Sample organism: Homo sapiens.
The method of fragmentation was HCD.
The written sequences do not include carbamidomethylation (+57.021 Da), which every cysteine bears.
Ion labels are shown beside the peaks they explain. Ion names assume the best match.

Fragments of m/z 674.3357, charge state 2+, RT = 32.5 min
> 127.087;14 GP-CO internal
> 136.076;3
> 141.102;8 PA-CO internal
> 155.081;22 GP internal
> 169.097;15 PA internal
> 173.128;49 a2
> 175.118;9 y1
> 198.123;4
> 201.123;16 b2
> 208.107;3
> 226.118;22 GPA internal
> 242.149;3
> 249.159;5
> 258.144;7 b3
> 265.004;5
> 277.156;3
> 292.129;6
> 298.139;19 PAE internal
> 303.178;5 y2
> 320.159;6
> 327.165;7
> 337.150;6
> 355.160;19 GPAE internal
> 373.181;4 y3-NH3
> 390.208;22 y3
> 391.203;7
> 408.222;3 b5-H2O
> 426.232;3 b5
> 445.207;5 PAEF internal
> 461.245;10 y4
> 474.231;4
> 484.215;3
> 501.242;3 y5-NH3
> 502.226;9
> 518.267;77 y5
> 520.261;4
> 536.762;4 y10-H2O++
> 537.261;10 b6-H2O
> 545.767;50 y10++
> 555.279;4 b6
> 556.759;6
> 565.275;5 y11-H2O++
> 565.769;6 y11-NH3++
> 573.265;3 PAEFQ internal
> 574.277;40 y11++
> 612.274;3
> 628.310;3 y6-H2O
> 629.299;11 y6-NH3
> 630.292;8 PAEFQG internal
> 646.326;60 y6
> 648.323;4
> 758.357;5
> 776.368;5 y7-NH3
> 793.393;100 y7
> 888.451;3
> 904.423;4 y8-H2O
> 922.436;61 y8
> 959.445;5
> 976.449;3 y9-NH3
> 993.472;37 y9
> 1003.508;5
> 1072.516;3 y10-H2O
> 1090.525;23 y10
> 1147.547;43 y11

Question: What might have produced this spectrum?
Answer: SLGPAEFQGASQR [99%]

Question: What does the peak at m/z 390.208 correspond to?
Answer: m/z 390.208, ion y3, the last 3 residues (SQR), charge 1+.

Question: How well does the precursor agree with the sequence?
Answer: Error in ppm: -0.8 (calculated m/z 674.3362).

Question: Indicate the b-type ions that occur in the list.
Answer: b2, b3, b5 and b6.

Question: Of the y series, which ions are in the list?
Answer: y1, y2, y3, y4, y5, y6, y7, y8, y9, y10 and y11.